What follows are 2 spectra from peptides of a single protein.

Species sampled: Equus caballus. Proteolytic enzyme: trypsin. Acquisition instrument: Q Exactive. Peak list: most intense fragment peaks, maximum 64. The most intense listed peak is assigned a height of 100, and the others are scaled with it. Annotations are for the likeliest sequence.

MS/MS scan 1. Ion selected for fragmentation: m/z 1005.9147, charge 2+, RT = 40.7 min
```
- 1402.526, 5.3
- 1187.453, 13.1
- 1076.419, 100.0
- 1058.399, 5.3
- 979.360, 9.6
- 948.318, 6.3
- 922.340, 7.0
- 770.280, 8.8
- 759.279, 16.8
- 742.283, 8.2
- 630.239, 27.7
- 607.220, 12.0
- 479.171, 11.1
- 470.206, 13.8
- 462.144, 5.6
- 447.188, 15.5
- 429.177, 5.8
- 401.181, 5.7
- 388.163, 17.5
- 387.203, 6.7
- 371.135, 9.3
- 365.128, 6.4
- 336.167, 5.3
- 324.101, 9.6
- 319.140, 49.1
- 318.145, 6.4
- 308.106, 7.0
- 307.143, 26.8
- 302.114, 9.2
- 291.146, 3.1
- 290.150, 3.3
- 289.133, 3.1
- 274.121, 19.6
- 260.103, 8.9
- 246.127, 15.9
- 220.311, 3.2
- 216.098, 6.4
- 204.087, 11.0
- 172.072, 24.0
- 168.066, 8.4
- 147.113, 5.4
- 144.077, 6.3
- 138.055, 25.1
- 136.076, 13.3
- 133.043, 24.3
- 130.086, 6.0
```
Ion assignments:
y1	147.113
y2	307.143
y3	470.206
y4	630.239
y5	759.279
y6	922.340
y7	979.360
y8	1076.419
b2	172.072
b3	319.140
b4	479.171
y1-17	130.086
y2-18	289.133
y8-18	1058.399
y9-17	1187.453
b3-17	302.114
b4-17	462.144
a2	144.077
a3	291.146
NT internal	216.098
C[Carbamidomethyl]L-28 internal	246.127
C[Carbamidomethyl]L internal	274.121
FC[Carbamidomethyl] internal	308.106
PGY internal	318.145
C[Carbamidomethyl]Y internal	324.101
GFC[Carbamidomethyl] internal	365.128
C[Carbamidomethyl]LN internal	388.163
PGYE internal	447.188
PGYEC[Carbamidomethyl] internal	607.220
PGYEC[Carbamidomethyl]Y internal	770.280
C(cam) immonium	133.043
Y immonium	136.076
Ranking:
* NGFC[Carbamidomethyl]LNTQPGYEC[Carbamidomethyl]YC[Carbamidomethyl]K (prob. 0.99)

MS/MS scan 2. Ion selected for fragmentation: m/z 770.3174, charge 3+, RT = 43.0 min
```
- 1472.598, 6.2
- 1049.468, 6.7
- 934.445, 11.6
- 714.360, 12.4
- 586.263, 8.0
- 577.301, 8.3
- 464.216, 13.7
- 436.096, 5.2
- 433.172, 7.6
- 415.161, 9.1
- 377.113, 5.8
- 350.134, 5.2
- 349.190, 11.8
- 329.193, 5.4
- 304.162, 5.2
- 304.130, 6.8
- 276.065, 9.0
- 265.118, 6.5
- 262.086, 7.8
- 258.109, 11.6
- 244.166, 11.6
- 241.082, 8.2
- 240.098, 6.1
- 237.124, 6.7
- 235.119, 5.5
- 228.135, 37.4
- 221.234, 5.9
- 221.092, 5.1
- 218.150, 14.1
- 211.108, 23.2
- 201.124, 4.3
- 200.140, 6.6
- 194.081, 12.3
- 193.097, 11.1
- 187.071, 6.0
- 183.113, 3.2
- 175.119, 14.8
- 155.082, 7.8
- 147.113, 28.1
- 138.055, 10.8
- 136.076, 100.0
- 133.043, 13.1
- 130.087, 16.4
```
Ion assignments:
y1	147.113
y2	218.150
y3	349.190
y4	464.216
y5	577.301
y6	714.360
y8	934.445
y9	1049.468
b2	228.135
y1-17	130.087
y2-17	201.124
b2-17	211.108
a2	200.140
EG internal	187.071
GY-28 internal	193.097
GY internal	221.092
YT-28 internal	237.124
QE-18 internal	240.098
QE internal	258.109
TC[Carbamidomethyl] internal	262.086
YT internal	265.118
C[Carbamidomethyl]D internal	276.065
EGY internal	350.134
TC[Carbamidomethyl]D internal	377.113
C[Carbamidomethyl]DC[Carbamidomethyl] internal	436.096
C(cam) immonium	133.043
Y immonium	136.076
Ranking:
* VQEGYTC[Carbamidomethyl]DC[Carbamidomethyl]FDGYHLDMAK (prob. 0.99)

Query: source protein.
Latent-transforming growth factor beta-binding protein 1 (LTBP1, F6W6E8).